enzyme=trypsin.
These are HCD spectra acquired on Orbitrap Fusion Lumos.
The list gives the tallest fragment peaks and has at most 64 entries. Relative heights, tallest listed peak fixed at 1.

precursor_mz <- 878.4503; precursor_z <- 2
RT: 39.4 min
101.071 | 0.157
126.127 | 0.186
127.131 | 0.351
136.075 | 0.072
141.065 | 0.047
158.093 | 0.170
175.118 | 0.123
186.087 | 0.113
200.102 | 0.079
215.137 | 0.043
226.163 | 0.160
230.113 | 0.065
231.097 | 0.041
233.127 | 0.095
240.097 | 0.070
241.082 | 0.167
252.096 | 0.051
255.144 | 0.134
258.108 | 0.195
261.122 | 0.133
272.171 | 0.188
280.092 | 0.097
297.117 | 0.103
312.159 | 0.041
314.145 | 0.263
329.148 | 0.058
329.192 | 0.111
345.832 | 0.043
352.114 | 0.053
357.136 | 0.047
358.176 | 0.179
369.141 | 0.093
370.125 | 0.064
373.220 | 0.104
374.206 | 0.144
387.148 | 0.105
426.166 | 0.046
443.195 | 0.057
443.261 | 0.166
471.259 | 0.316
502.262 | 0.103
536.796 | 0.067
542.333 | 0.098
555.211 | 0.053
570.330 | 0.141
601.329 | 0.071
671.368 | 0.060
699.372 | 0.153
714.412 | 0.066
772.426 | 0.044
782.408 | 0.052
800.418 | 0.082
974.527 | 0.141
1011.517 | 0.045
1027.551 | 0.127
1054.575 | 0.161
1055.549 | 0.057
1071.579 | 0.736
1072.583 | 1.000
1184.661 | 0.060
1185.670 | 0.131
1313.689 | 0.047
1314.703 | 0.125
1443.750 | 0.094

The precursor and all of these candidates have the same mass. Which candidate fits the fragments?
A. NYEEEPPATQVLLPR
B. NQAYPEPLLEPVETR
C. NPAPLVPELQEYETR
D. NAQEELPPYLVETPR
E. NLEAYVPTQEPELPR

D - NAQEELPPYLVETPR. Matched b and y ions stand at 2 for A, 3 for B, 1 for C, 11 for D and 2 for E.

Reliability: 99%
Ion assignments:
- 175.118: y1
- 272.171: y2
- 373.220: y3
- 502.262: y4
- 601.329: y5
- 714.412: y6
- 974.527: y8
- 1071.579: y9
- 1184.661: y10
- 186.087: b2
- 314.145: b3
- 255.144: y2-17
- 297.117: b3-17
- 426.166: b4-17
- 158.093: a2
- 358.176: int PPY
- 369.141: int QEE-18
- 374.206: int PYL
- 387.148: int QEE
- 471.259: int LPPY
- 570.330: int PPYLV
- 699.372: int PPYLVE
- 101.071: immonium Q
- 136.075: immonium Y